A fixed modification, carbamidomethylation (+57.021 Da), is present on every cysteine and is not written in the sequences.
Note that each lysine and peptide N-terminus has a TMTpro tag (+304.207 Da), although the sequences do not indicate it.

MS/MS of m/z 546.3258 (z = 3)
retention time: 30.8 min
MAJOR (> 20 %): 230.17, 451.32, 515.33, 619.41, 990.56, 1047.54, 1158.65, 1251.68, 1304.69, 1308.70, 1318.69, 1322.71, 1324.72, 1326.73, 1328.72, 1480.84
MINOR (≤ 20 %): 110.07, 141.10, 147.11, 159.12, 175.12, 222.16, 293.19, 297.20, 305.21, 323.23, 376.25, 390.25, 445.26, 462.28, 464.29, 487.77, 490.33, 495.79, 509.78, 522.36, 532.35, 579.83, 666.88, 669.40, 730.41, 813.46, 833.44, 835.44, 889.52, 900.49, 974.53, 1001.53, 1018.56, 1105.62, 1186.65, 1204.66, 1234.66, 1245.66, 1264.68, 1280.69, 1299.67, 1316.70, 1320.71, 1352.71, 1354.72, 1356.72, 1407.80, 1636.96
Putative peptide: ARPGSGSTPAK
ID confidence: very high
Close rivals: none found
PTMs: only the fixed ones
Formula: C58[13C]14H123N17[15N]4O21
Mass error: +0.1 ppm
Intensity explained: 28%
Backbone bonds with an ion: 5 of 10
From protein: U3 small nucleolar RNA-associated protein 18 homolog (Utp18, Q5SSI6)
Species: Mus musculus
Precursor neutral mass: 1635.956 Da
Order not fixed by the main ion series: P3-T8
Peak labels:
m/z 305.21: whole tag
m/z 376.25: b1+
m/z 451.32: y1+
m/z 509.78: b8++
m/z 515.33: b2-NH3+
m/z 522.36: y2+
m/z 532.35: b2+
m/z 619.41: y3+
m/z 669.40: b4-NH3+
m/z 813.46: b6-NH3+
m/z 900.49: b7-NH3+
m/z 990.56: a8+
m/z 1001.53: b8-NH3+
m/z 1018.56: b8+
m/z 1105.62: y9+
m/z 1158.65: a10+
m/z 1186.65: b10+
m/z 1636.96: parent+

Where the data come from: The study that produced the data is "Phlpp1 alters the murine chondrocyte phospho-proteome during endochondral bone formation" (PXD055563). Origin (species): Mus musculus. Experimental condition: material: chondrocytes; extract: total protein (unenriched); fraction: 08. Digestion of the proteins employed trypsin. Recorded on Orbitrap Fusion Lumos.